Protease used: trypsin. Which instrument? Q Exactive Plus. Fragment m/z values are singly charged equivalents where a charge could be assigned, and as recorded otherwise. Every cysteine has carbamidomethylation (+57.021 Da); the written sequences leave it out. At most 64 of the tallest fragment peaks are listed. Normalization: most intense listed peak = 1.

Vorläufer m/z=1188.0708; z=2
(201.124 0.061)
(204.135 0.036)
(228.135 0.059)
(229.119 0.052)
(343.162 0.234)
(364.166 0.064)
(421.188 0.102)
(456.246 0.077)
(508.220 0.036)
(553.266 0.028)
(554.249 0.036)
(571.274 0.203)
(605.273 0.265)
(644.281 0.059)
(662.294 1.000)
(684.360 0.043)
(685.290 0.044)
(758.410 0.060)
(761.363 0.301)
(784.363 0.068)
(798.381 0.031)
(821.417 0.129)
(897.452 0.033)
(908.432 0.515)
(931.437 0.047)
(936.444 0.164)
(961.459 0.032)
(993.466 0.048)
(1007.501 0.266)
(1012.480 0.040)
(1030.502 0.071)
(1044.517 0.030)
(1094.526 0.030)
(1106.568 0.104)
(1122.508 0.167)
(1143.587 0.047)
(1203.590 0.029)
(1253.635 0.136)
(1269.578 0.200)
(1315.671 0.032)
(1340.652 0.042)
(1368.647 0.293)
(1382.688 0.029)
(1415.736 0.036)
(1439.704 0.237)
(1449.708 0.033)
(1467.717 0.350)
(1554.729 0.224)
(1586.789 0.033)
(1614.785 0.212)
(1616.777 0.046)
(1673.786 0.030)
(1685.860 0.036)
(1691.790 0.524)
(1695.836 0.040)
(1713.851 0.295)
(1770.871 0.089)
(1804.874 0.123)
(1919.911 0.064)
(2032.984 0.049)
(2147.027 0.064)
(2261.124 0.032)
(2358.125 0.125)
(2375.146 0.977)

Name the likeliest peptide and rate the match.
DINLDIHDGEFVVFVGPSGCGK
Estimated confidence: 99%

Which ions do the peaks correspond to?
y2 at 204.135, y3 at 364.166, y4 at 421.188, y5 at 508.220, y6 at 605.273, y7 at 662.294, y8 at 761.363, y9 at 908.432, y10 at 1007.501, y11 at 1106.568, y12 at 1253.635, y13 at 1382.688, y14 at 1439.704, y15 at 1554.729, y16 at 1691.790, y17 at 1804.874, y18 at 1919.911, y19 at 2032.984, y20 at 2147.027, b2 at 229.119, b3 at 343.162, b4 at 456.246, b5 at 571.274, b6 at 684.360, b7 at 821.417, b8 at 936.444, b9 at 993.466, b10 at 1122.508, b11 at 1269.578, b12 at 1368.647, b13 at 1467.717, b14 at 1614.785, b15 at 1713.851, b16 at 1770.871, y7-H2O at 644.281, y16-H2O at 1673.786, b5-H2O at 553.266, b5-NH3 at 554.249, b13-H2O at 1449.708, b15-H2O at 1695.836, a2 at 201.124, a12 at 1340.652, a14 at 1586.789, a15 at 1685.860, p at 2375.146, internal-IN at 228.135